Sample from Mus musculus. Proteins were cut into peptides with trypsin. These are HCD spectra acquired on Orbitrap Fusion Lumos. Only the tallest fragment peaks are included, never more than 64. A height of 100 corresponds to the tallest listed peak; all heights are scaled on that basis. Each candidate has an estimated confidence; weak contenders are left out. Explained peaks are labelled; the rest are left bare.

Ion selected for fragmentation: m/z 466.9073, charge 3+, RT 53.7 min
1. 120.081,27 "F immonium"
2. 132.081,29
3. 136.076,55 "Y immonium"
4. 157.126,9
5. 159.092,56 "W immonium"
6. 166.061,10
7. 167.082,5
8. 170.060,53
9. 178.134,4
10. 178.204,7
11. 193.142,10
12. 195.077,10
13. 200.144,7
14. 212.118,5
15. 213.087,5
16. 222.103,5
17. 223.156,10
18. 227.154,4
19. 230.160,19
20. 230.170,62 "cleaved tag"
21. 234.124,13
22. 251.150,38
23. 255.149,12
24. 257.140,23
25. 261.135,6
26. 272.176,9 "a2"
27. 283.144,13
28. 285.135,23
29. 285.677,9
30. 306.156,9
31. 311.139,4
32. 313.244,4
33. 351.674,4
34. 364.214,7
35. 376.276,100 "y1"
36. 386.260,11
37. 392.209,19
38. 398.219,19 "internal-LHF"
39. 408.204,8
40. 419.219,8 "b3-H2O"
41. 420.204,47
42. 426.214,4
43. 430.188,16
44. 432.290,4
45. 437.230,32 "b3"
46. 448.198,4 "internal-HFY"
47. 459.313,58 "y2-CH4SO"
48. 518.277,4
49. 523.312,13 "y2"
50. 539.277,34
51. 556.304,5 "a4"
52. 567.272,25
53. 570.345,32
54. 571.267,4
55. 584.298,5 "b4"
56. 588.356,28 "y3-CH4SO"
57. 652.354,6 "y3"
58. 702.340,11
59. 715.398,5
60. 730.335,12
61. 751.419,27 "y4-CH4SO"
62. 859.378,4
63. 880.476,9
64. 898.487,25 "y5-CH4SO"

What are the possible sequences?
WLHFYEM(ox)K(tmt)
Match probability: 99%
Alternative assignments: none close

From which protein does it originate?
Ester hydrolase C11orf54 homolog (Q91V76), residues 237 to 244 (other genes whose proteins hold it: 1).